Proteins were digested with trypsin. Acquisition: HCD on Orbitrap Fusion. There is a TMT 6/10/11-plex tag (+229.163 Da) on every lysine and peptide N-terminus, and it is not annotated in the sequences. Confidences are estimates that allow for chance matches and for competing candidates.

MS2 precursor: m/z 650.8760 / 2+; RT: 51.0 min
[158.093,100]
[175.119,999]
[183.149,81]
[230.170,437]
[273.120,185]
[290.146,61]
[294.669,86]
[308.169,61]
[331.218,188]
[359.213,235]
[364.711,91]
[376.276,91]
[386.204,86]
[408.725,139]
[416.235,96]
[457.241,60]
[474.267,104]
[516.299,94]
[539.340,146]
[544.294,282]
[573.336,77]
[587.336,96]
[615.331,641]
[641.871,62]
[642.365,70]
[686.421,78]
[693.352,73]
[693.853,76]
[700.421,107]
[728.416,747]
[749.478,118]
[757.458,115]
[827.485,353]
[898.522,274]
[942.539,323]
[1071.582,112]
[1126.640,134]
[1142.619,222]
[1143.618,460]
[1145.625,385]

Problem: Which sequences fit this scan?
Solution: EGQALVALDR (0.99)

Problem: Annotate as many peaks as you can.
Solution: {"y1 +R": 175.119, "y2 +D": 290.146, "y4 +AL": 474.267, "y5 +V": 573.336, "y6 +L": 686.421, "y7 +A": 757.458, "y9 +GQ": 942.539, "b1 +E": 359.213, "b2 +G": 416.235, "b3 +Q": 544.294, "b4 +A": 615.331, "b5 +L": 728.416, "b6 +V": 827.485, "b7 +A": 898.522, "b9 +LD": 1126.640, "y1-NH3": 158.093, "y2-NH3": 273.120, "y3-NH3": 386.204, "y4-NH3": 457.241, "a1": 331.218, "a3": 516.299, "a4": 587.336, "a5": 700.421, "prec-H2O(2+)": 641.871, "prec-NH3(2+)": 642.365, "intact tag": 230.170}

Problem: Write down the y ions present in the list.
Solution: y1, y2, y4, y5, y6, y7 and y9.

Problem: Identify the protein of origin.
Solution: Uncoordinated 115a, isoform B (Unc-115a, E1JIH3), residues 220 to 229; the same sequence is also encoded elsewhere (other genes: 3).